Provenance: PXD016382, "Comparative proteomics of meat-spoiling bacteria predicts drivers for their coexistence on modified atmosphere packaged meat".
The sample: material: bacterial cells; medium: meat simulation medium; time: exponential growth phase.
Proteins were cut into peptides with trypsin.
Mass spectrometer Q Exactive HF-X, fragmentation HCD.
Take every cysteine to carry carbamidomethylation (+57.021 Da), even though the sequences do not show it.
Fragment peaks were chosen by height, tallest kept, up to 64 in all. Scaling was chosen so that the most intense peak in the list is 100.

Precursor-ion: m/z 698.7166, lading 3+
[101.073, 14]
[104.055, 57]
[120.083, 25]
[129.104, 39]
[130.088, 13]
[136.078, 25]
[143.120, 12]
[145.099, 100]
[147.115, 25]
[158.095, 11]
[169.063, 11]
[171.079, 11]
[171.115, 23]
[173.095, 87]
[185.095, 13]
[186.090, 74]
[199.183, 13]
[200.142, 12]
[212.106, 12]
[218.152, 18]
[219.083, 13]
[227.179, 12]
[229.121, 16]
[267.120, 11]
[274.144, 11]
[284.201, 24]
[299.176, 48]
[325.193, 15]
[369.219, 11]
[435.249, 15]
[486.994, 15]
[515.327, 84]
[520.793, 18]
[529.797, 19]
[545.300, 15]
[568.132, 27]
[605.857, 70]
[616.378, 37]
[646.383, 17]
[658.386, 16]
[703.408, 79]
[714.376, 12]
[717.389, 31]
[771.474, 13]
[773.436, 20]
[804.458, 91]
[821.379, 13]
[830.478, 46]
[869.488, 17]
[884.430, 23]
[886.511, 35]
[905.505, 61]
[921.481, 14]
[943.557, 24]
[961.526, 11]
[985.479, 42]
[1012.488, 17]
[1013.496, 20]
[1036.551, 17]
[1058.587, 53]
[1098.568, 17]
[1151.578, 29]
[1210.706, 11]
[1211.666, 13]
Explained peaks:
104.06 → Imm-M
129.10 → y1-H2O
130.09 → y1-NH3
145.10 → a2
147.12 → y1
173.10 → b2
185.10 → internal-PS
199.18 → internal-IL-CO
200.14 → y2-H2O
218.15 → y2
227.18 → internal-IL
229.12 → internal-ID
274.14 → b3
369.22 → internal-PSLA
515.33 → y5
520.79 → b10-H2O(2+)
529.80 → b10(2+)
616.38 → y6
703.41 → y7
717.39 → b7
804.46 → y8
830.48 → b8
905.51 → y9
943.56 → b9
961.53 → y18(2+)
1036.55 → y10
1058.59 → b10
1151.58 → y11
Proposed peptide: TATSDKILIDMTTSTPSLAK
Certainty: very strong
Chemical formula: C89H156N22O33S | Theoretical neutral mass: 2093.0926 Da | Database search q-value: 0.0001 | Protein: Oxidoreductase (CKN69_08000, A0A7Z8G4S7) | Measured neutral mass: 2093.128 Da